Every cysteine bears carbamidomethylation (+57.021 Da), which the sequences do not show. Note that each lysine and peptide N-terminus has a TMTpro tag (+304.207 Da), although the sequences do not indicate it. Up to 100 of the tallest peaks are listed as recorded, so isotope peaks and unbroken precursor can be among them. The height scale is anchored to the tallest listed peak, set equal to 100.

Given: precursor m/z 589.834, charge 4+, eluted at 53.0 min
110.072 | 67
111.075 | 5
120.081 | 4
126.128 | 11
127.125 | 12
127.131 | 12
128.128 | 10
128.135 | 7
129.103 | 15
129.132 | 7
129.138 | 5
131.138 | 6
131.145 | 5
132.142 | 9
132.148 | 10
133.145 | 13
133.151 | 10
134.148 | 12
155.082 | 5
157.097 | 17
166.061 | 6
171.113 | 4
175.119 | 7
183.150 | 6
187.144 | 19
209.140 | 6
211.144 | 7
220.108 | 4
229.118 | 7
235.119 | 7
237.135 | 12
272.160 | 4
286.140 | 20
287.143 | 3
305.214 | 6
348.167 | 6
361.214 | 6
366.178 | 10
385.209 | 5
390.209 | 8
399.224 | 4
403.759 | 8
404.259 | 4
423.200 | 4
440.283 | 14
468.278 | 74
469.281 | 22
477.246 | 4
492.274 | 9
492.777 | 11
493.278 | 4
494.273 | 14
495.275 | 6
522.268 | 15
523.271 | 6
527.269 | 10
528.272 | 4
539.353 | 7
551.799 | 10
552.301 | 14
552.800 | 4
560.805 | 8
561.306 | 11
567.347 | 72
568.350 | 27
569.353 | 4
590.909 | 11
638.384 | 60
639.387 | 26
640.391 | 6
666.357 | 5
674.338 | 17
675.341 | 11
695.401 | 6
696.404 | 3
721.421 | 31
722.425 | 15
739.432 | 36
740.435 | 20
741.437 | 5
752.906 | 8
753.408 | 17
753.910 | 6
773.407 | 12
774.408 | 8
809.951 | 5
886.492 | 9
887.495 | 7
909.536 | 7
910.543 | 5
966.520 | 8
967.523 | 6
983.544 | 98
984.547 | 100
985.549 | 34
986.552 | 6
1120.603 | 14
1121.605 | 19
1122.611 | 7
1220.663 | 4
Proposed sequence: YVATLGVEVHPLVFHTNR
Estimated probability: 99%
Close rivals: none in contention
Chemical formula: C103[13C]7H171N27[15N]2O28 | Monoisotopic mass: 2355.3024 Da | Protein: GTP-binding nuclear protein Ran (RAN, P62826) | Protein's organism: Homo sapiens | Stretches of unproven order: V7-V9, T16-N17
Fragment matches: y8 isotope (984.547); y8 (983.544); b1 (468.278); b2 (567.347); H immonium (110.072); b3 (638.384); b4 (739.432); y8 2nd isotope (985.549); b4-H2O (721.421); b2 isotope (568.350); b3 isotope (639.387); b1 isotope (469.281); b4 isotope (740.435); int GVE (286.140); y5 (674.338); int GV (157.097); b4-H2O isotope (722.425); int GV-CO (129.103); a1 (440.283); y9-H2O^2 isotope (552.301); y9 (1120.603); reporter (133.145); y6 (773.407); reporter (134.148); reporter (127.131); int VH (237.135); reporter (127.125); y8^2 isotope (492.777); y5 isotope (675.341); reporter (126.128); reporter (128.128); reporter (133.151); y9-H2O^2 (551.799); reporter (132.148); y4 (527.269); int EVH (366.178); reporter (132.142); y7 (886.492); y8^2 (492.274); y3 (390.209); y8-NH3 (966.520); y6 isotope (774.408); y9^2 (560.805); y13^2 (752.906); int PL (211.144); y7 isotope (887.495); reporter (128.135); b6 (909.536); int VE (229.118); int HP (235.119); a2 (539.353); y1 (175.119); reporter (129.132); int PL-CO (183.150); y8-NH3 isotope (967.523); y8 3rd isotope (986.552); whole tag (305.214); reporter (131.138); int EVH-H2O (348.167); int VH-CO (209.140); b3 2nd isotope (640.391); reporter (131.145); H immonium isotope (111.075); b6 isotope (910.543); int GVEV (385.209); reporter (129.138); b4 2nd isotope (741.437); int LGVE (399.224); int VAT (272.160); y8^2 2nd isotope (493.278); y9-H2O^2 2nd isotope (552.800); y4 isotope (528.272); F immonium (120.081); b2 2nd isotope (569.353); int VA (171.113); int GVE isotope (287.143)

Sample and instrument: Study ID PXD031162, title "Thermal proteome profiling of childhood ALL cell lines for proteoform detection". The sample derives from Homo sapiens. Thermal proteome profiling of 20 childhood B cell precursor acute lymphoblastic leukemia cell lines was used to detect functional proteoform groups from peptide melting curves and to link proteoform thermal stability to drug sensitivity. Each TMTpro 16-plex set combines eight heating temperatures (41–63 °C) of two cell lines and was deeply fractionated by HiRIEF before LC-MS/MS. Conditions of this sample: material: cells; health: childhood B cell precursor acute lymphoblastic leukemia; extract: soluble protein after heat treatment; fraction: 55. The proteins were cleaved with trypsin. The mass spectrometer used was Q Exactive HF, with HCD as the fragmentation method.